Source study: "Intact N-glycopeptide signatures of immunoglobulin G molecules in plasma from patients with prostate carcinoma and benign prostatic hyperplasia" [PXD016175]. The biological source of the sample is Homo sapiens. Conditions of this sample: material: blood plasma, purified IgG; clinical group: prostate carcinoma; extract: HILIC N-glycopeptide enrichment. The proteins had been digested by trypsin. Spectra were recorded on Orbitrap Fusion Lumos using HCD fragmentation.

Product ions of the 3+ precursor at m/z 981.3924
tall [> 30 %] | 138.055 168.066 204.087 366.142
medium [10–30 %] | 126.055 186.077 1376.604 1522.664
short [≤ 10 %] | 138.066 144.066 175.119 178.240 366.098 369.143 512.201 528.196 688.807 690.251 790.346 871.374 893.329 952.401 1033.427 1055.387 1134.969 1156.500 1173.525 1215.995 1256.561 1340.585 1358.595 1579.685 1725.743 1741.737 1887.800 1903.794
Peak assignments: no assignments
Hits: unidentified